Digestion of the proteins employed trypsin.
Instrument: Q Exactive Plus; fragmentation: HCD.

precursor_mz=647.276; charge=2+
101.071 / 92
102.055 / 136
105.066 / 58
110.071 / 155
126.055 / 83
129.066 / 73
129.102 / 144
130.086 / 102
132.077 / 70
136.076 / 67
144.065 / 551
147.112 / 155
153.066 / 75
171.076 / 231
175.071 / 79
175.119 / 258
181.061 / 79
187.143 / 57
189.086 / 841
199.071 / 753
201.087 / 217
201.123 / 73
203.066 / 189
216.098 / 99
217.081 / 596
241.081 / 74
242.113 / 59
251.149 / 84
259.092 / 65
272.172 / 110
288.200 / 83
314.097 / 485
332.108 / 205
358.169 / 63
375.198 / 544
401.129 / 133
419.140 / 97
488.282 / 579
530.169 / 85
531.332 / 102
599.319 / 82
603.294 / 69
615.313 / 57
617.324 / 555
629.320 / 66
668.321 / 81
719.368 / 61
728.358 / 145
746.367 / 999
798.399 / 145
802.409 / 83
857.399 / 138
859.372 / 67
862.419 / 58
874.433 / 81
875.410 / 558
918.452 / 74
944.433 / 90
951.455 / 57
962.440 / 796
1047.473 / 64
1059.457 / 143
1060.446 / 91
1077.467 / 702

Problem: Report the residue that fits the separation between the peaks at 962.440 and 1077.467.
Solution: The peaks are 115.027 apart, matching aspartate (D) with residue mass 115.027.

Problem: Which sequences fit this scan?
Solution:
#1 DTDSEEEIREA, probability 99%

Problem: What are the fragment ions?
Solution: {"746.367": "y6", "189.086": "a2", "962.440": "y8", "199.071": "b2-H2O", "1077.467": "y9", "217.081": "b2", "488.282": "y4", "875.410": "y7", "617.324": "y5", "375.198": "y3", "314.097": "b3-H2O", "201.087": "y2-H2O", "332.108": "b3", "203.066": "internal DS", "728.358": "y6-H2O", "1059.457": "y9-H2O", "857.399": "y7-H2O", "102.055": "E immonium", "401.129": "b4-H2O", "419.140": "b4", "1060.446": "y9-NH3", "944.433": "y8-H2O", "530.169": "b5-H2O", "599.319": "y5-H2O", "175.071": "internal DS-CO", "241.081": "internal EE-H2O", "259.092": "internal EE", "358.169": "y3-NH3"}